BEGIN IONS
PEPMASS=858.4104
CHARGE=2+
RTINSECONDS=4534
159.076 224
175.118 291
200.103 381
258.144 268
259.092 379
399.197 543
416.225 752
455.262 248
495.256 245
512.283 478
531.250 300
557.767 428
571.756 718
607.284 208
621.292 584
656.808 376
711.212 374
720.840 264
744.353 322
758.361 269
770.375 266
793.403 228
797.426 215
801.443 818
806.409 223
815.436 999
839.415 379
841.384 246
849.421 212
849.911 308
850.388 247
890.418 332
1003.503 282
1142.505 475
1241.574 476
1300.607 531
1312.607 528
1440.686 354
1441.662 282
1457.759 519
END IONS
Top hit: VETGLRGEVEDDGPSR
Assignment confidence: 90%
PTMs: none; Matched intensity: 23%; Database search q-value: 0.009; Neutral mass: 1714.806 Da
Ions assigned: 175.118 -> y1 | 399.197 -> y4-NH3 | 416.225 -> y4 | 531.250 -> y5 | 656.808 -> y12-NH3++ | 744.353 -> y14++ | 1300.607 -> b12 | 1312.607 -> y12-NH3

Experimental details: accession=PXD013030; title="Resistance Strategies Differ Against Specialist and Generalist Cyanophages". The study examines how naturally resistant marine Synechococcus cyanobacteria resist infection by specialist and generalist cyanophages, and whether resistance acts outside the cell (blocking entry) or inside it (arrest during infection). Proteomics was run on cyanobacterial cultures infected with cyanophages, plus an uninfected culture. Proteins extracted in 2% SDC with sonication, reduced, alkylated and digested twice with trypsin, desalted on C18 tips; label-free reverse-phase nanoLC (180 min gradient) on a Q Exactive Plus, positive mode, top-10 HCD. The sample: organism: Synechococcus; treatment: cyanophage infection. Cleavage enzyme: trypsin. MS2 fragmentation method: HCD.